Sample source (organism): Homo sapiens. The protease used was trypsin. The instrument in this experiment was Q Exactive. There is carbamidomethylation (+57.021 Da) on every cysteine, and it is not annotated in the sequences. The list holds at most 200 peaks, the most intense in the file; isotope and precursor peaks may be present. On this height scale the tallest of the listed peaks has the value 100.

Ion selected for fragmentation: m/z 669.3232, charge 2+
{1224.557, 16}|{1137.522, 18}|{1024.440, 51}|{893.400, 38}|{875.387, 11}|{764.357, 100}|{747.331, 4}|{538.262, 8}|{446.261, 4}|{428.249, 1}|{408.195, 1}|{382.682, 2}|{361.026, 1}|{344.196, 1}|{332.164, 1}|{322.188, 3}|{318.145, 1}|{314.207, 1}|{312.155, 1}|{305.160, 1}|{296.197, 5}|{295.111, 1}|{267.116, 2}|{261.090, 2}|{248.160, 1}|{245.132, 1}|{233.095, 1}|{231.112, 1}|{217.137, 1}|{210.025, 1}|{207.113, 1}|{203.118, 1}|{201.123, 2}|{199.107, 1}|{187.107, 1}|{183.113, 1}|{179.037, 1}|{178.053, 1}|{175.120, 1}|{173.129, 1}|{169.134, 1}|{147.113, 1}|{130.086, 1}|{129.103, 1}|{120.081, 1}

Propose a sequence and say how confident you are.
LSLMEPESEFR (99%)

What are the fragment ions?
- immonium F, 120.081
- a2, 173.129
- y1, 175.120
- b2-H2O, 183.113
- b2, 201.123
- LM-CO internal, 217.137
- ME-CO internal, 233.095
- LM internal, 245.132
- ME internal, 261.090
- b3-H2O, 296.197
- y2-NH3, 305.160
- b3, 314.207
- y2, 322.188
- SLM internal, 332.164
- y6++, 382.682
- y4, 538.262
- y6-NH3, 747.331
- y6, 764.357
- y7-H2O, 875.387
- y7, 893.400
- y8, 1024.440
- y9, 1137.522
- y10, 1224.557

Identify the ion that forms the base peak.
m/z 764.357 = y6; the last 6 residues (PESEFR), charge 1+.